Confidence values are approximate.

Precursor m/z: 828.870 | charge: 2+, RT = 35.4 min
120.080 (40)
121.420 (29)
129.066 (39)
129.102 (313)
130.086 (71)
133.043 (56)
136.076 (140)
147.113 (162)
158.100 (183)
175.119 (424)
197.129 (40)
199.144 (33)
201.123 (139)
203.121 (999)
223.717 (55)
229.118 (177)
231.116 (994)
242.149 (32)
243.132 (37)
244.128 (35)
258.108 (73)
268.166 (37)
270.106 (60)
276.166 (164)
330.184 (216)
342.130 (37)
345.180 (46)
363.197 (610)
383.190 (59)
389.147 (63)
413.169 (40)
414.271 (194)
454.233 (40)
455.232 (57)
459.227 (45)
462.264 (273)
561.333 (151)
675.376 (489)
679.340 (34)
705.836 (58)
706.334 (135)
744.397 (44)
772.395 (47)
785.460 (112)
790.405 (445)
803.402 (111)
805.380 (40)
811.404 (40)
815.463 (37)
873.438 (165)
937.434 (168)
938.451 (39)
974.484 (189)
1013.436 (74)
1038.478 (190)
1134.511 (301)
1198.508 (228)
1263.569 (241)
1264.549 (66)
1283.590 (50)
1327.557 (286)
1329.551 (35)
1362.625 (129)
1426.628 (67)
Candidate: MVVEC[Carbamidomethyl]TM[Oxidation]N[Deamidated]NVVSTR
Certainty: high, 95%
Modified residues: carbamidomethylation on C5, oxidation on M7 and deamidation on N8; Monoisotopic mass: 1655.7317 Da; Explained intensity: 71%; From protein: Fatty acid-binding protein 9 (Fabp9, O08716); Organism: Mus musculus; Order not shown by the fragments: M1-V2
Marked peaks:
imm(C(cam))	133.043
y(1)+	175.119
int(VV)	199.144
int(VE-CO)	201.123
a(2)+	203.121
int(VE)	229.118
b(2)+	231.116
y(2)+	276.166
b(3)+	330.184
y(3)+	363.197
int(VEC[Carbamidomethyl])	389.147
b(4)+	459.227
y(4)+	462.264
y(5)+	561.333
y(6)+	675.376
y(7)-H2O+	772.395
y(7)+	790.405
y(8)-CH4SO+	873.438
y(8)+	937.434
y(9)-CH4SO+	974.484
y(9)+	1038.478
y(10)-CH4SO+	1134.511
y(10)+	1198.508
y(11)+	1327.557
y(12)-CH4SO+	1362.625
y(12)+	1426.628

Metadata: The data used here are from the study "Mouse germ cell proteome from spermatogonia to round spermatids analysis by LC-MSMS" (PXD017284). Organism of origin: Mus musculus. Sample details: material: male germ cells; time: round spermatids; fraction: fraction 1. Proteins were cut into peptides with trypsin. Instrument: Q Exactive HF; fragmentation: HCD.